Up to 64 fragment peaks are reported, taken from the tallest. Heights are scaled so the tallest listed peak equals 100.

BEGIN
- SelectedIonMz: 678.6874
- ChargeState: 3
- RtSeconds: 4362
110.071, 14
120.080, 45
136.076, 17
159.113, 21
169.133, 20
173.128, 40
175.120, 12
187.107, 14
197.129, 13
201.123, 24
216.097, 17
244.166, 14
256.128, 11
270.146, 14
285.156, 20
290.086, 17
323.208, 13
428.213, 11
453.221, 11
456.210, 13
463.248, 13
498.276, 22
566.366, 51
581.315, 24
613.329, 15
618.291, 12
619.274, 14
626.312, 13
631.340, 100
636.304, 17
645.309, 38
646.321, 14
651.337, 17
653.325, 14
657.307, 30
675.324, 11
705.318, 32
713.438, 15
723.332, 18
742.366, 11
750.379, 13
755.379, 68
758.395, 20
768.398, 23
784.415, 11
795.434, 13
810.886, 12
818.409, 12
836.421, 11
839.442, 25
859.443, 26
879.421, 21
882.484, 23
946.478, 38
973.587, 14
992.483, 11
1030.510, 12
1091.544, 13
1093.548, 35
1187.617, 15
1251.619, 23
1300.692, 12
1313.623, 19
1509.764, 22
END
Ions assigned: 120.080 is imm. F, 645.309 is y5, 946.478 is y8, 1093.548 is y9, 859.443 is y7, 581.315 is y5-CH4SO, 882.484 is y8-CH4SO, 1251.619 is y11, 498.276 is y4, 758.395 is y6, 285.156 is b3, 1187.617 is y11-CH4SO, 110.071 is imm. H, 653.325 is b7-NH3, 626.312 is y11²⁺, 175.120 is y1
Peptide matches:
1) LGNTQGVISAFSTIM(ox)SVHR, probability 0.99
Calculated monoisotopic mass: 2033.0364 Da
Intensity explained: 29%
Backbone bonds with an ion: 9 of 18
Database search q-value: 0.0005
Neutral mass: 2033.040 Da
Probably mixed in: QSSGLYSLSSVVSVTSSSQPVTC(cam)NVAHPATNTK, charge 5, m/z 679.54; its peaks: 216.097 is b2, 463.248 is y4, 631.340 is y6, 636.304 is b6, 723.332 is b7, 768.398 is y7, 839.442 is y8, 1313.623 is y12

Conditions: The sample under study is from Rattus norvegicus. DSG-crosslinked tissue lysates immunoprecipitated (anti-Arc antibody or nanobody), SDS-PAGE, Coomassie-stained bands excised, in-gel trypsin digest; nanoLC C18 with Exploris 480, FAIMS (CV -45/-65 V), DDA. Proteins were proteolysed with trypsin. MS/MS on Orbitrap Exploris 480, fragmentation by HCD.